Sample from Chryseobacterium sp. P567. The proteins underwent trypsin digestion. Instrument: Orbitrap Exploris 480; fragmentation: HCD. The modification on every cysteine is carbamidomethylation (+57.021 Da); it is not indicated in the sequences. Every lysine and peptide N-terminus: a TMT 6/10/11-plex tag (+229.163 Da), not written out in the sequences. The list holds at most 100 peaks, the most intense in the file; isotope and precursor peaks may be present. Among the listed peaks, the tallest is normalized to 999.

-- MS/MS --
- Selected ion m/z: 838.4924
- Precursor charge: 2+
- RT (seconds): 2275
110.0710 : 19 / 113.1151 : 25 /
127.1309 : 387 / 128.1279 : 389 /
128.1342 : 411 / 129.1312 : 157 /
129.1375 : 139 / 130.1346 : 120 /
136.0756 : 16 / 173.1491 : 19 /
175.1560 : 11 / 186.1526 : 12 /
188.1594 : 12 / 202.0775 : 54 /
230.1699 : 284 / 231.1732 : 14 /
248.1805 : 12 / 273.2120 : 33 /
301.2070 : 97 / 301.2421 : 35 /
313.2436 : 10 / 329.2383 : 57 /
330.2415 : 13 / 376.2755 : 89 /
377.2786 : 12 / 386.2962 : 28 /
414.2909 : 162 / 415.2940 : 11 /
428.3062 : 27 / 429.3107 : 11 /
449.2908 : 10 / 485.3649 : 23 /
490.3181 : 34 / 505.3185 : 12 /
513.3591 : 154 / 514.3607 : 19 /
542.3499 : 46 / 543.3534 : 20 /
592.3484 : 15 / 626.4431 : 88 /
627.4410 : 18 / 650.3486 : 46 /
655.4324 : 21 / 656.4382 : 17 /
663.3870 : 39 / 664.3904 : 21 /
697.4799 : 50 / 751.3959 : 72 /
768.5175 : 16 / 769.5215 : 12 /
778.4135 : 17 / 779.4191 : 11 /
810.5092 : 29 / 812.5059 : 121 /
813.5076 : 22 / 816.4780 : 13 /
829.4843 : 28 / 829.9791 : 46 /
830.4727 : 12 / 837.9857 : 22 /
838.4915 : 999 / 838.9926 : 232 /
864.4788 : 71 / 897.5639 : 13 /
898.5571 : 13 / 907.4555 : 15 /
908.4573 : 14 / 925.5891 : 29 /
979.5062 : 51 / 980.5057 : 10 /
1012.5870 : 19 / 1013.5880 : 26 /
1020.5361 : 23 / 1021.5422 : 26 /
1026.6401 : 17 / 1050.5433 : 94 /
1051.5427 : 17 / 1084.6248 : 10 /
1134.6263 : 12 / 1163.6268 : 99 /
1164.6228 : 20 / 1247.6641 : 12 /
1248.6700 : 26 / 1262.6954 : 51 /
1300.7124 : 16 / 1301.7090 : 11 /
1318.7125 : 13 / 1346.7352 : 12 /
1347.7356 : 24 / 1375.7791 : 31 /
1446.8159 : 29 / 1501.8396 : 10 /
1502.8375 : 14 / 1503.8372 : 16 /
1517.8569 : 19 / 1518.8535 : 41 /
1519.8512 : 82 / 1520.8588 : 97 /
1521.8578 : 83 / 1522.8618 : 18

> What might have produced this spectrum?
ALVLADITCNK (near certain)

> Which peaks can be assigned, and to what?
mz,ion
376.2755,y1
490.3181,y2
650.3486,y3
751.3959,y4
864.4788,y5
979.5062,y6
1050.5433,y7
1163.6268,y8
1262.6954,y9
1375.7791,y10
301.2070,b1
414.2909,b2
513.3591,b3
626.4431,b4
697.4799,b5
812.5059,b6
925.5891,b7
1026.6401,b8
1300.7124,b10
273.2120,a1
386.2962,a2
485.3649,a3
829.4843,precursor-H2O++
829.9791,precursor-NH3++
838.4915,precursor++
230.1699,cleaved tag
127.1309,reporter ion
128.1279,reporter ion
128.1342,reporter ion
129.1312,reporter ion
129.1375,reporter ion
130.1346,reporter ion
231.1732,cleaved tag iso1
377.2786,y1 iso1
415.2940,b2 iso1
514.3607,b3 iso1
627.4410,b4 iso1
813.5076,b6 iso1
838.9926,precursor++ iso1
980.5057,y6 iso1
1051.5427,y7 iso1
1164.6228,y8 iso1
1301.7090,b10 iso1

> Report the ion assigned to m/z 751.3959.
The peak at m/z 751.3959 comes from y4, that is, the last 4 residues (TCNK), charge 1+.

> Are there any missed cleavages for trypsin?
No, none.

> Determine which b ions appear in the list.
b1, b2, b3, b4, b5, b6, b7, b8 and b10.

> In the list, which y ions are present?
y1, y2, y3, y4, y5, y6, y7, y8, y9 and y10.